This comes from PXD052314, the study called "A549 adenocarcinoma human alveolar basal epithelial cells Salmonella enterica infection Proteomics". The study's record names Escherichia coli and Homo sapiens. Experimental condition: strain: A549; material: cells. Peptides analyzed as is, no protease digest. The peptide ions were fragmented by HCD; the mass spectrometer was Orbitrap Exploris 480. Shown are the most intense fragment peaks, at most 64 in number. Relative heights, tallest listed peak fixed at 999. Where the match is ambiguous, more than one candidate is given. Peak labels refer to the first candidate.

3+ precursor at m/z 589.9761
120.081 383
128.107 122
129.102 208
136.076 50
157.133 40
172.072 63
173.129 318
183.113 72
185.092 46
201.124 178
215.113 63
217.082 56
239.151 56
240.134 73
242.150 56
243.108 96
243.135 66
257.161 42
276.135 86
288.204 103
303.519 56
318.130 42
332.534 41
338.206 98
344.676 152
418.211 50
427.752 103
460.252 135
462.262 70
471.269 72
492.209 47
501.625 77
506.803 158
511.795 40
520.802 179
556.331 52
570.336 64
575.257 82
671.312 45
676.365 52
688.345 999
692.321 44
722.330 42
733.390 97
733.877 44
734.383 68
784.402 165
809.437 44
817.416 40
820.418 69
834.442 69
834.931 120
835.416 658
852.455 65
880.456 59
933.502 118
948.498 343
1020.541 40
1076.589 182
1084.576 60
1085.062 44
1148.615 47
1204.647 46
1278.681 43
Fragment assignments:
120.081: Imm-F
173.129: a2
183.113: b2-H2O
201.124: b2
217.082: int TD
257.161: int QK
276.135: int FQ
288.204: y2
318.130: int TTD
344.676: y6++
418.211: y7++
460.252: y4
492.209: int TDFQ
671.312: y6-NH3
676.365: y11++
688.345: y6
692.321: b6
733.877: y12++
734.383: y12++ isotope
784.402: y13++
820.418: b7
834.931: y14++
835.416: y7
933.502: b8
948.498: y8
1076.589: y9
1204.647: y10
Sequences that fit: {"VTTDFQKIFPMGDRL": "99%"}
Mods: none
Theoretical neutral mass: 1766.9025 Da
Matched intensity: 63%
Bonds covered: 11 of 14
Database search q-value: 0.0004
Source protein: Proteasome subunit beta type-3 (PSMB3, P49720)
Protein positions: 35-49
Organism: Homo sapiens
Measured neutral mass: 1766.906 Da